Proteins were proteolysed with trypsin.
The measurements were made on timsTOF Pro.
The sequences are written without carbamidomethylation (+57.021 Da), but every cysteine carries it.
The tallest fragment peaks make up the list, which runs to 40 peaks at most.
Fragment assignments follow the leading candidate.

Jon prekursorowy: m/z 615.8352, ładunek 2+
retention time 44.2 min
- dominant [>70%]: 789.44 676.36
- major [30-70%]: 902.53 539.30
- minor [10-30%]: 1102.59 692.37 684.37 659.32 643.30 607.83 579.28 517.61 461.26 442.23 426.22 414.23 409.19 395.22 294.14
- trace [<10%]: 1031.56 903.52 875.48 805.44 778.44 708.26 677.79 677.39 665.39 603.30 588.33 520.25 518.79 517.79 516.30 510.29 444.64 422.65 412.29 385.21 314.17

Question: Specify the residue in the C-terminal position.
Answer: Arginine (R).

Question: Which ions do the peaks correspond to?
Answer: [(385.21, "int. AAEL"), (395.22, "y(6)++"), (409.19, "y(3)-NH3"), (414.23, "a(5)"), (426.22, "y(3)"), (442.23, "b(5)"), (539.30, "y(4)"), (659.32, "y(5)-NH3"), (676.36, "y(5)"), (692.37, "b(7)"), (789.44, "y(6)"), (805.44, "b(8)"), (902.53, "y(7)"), (1031.56, "y(8)"), (1102.59, "y(9)")]

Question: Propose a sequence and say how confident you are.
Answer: GAAELIHLNHR (confidence 99%)